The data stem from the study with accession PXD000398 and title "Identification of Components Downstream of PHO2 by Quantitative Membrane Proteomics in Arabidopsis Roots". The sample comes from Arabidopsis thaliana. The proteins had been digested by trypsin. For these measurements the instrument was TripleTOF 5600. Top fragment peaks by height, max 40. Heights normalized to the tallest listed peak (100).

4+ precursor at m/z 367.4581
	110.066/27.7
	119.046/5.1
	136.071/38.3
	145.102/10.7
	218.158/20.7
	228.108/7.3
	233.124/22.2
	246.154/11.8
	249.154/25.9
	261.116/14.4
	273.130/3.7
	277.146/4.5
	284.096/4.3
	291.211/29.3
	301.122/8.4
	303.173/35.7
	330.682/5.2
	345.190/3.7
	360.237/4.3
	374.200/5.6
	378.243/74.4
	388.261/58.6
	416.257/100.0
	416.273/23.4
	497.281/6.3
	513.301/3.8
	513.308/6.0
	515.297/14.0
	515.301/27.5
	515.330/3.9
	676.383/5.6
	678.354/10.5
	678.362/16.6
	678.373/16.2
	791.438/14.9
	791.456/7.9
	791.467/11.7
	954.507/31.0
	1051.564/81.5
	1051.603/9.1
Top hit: [iTRAQ4plex]-TGLPYIYHSK[iTRAQ4plex] (confidence 99%)
Theoretical neutral mass: 1465.8173 Da
Precursor mass error: -9.5 ppm
Matched intensity: 68%
Backbone bonds with an ion: 9 of 9
Precursor neutral mass: 1465.803 Da
Residues the ladder does not order: none
Peak assignments:
218.158 a1
246.154 b1
249.154 y3-H2O 2+
291.211 y1
303.173 b2
330.682 y4-H2O 2+
360.237 y2-H2O
378.243 y2
388.261 a3
416.257 b3
497.281 y3-H2O
513.308 b4
515.301 y3
676.383 b5
678.373 y4
791.456 y5
954.507 y6
1051.564 y7